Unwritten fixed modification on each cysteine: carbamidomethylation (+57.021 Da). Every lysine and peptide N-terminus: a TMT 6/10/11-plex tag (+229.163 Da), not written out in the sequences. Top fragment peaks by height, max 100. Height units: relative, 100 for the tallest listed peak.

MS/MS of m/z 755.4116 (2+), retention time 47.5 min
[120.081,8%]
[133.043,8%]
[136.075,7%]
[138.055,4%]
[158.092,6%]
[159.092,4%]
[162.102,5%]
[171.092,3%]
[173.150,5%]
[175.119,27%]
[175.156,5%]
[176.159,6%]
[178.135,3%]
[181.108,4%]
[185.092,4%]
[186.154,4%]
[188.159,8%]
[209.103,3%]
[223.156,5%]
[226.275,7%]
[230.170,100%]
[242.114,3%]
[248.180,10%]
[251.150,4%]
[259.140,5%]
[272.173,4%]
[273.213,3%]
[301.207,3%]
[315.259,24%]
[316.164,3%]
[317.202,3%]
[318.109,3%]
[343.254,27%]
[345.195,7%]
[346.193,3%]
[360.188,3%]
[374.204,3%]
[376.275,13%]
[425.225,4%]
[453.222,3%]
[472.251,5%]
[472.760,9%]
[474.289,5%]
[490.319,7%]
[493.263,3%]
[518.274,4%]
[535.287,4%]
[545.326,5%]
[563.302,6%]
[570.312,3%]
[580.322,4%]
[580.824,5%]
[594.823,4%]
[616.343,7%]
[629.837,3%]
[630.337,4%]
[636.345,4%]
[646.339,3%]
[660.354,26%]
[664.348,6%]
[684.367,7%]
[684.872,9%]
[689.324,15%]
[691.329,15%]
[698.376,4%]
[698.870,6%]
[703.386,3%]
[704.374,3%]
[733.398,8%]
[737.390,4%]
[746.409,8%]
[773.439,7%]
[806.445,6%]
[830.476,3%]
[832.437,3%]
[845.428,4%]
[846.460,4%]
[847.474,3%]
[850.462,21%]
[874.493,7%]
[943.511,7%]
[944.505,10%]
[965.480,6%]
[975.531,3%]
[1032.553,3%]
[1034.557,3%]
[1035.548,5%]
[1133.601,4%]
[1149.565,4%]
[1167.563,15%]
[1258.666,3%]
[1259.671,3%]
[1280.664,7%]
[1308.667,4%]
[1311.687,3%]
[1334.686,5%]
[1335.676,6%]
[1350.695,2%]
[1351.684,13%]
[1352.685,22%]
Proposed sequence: LW[+15.9949]DLTTGTTTR, probability 90%
Elemental formula: C63[13C]4H109N16[15N]O22
Monoisotopic mass: 1508.8038 Da
Mass error: +3.2 ppm
Share of listed intensity explained: 42%
Cleavages seen: 9 of 10
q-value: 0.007
Protein: Small ribosomal subunit protein RACK1 (RACK1, P63244)
Measured neutral mass: 1508.809 Da
Order taken from the database: none
Annotated peaks: 158.092 -> y1-NH3, 159.092 -> imm(W), 175.119 -> y1, 230.170 -> tag ion, 259.140 -> y2-NH3, 315.259 -> a1, 343.254 -> b1, 360.188 -> y3-NH3, 535.287 -> y5, 545.326 -> b2, 660.354 -> b3, 746.409 -> prec-H2O(2+), 773.439 -> b4, 850.462 -> y8, 874.493 -> b5, 965.480 -> y9, 975.531 -> b6, 1032.553 -> b7, 1133.601 -> b8, 1149.565 -> y10-H2O, 1167.563 -> y10

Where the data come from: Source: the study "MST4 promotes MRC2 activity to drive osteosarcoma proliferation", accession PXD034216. Species of origin: Homo sapiens. Sample conditions: strain: SaOS-2; material: osteosarcoma cells; tmt mix: MST4 overexpression and empty vector control, three replicates each. Peptides were generated by digestion with trypsin. The mass spectrometer used was Orbitrap Fusion, with HCD as the fragmentation method.